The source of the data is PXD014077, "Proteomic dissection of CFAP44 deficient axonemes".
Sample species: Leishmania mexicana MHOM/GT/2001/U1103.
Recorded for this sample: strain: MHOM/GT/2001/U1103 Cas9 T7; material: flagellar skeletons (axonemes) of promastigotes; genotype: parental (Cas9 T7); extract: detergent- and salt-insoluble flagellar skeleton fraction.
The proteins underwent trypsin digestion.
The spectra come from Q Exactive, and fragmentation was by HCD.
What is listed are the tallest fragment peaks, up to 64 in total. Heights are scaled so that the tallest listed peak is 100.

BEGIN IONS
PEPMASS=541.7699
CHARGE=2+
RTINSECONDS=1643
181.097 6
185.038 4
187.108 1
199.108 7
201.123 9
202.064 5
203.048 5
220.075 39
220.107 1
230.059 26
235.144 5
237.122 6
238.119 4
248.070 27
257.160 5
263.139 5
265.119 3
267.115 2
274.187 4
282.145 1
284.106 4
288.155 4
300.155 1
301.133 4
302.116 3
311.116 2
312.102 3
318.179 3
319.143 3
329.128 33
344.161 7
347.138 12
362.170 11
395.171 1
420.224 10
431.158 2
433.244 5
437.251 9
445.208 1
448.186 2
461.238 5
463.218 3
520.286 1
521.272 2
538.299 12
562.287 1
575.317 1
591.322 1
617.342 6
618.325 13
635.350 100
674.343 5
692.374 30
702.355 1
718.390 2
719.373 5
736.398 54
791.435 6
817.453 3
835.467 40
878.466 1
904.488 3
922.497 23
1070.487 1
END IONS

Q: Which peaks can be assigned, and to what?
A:
- 181.097: int(TP-H2O)
- 187.108: int(SV)
- 199.108: int(TP)
- 201.123: int(VT)
- 220.075: a2
- 230.059: b2-H2O
- 235.144: int(YV-CO)
- 237.122: int(TY-CO)
- 248.070: b2
- 257.160: y2-NH3
- 263.139: int(YV)
- 265.119: int(TY)
- 274.187: y2
- 282.145: int(TPT-H2O)
- 288.155: int(SVT)
- 300.155: int(TPT)
- 318.179: y5++
- 319.143: a3
- 329.128: b3-H2O
- 344.161: int(PTY-H2O)
- 347.138: b3
- 362.170: int(PTY)
- 420.224: y3-NH3
- 437.251: y3
- 448.186: b4
- 461.238: int(PTYV)
- 463.218: int(TPTY)
- 520.286: y4-H2O
- 521.272: y4-NH3
- 538.299: y4
- 617.342: y5-H2O
- 618.325: y5-NH3
- 635.350: y5
- 718.390: y6-H2O
- 719.373: y6-NH3
- 736.398: y6
- 817.453: y7-H2O
- 835.467: y7
- 904.488: y8-H2O
- 922.497: y8

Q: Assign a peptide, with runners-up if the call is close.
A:
1. C[+57.0215]SVTPTYVR (secure)

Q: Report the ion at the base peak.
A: It is y5 at m/z 635.350: the last 5 residues (PTYVR), charge 1+.

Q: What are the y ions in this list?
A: y2, y3, y4, y5, y6, y7 and y8.

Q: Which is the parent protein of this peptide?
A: Paraflagellar rod component (LMXM_36_4230, E9ATK7), residues 264 to 272.

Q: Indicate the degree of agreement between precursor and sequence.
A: The calculated m/z comes out at 541.7686, for an error of +2.4 ppm.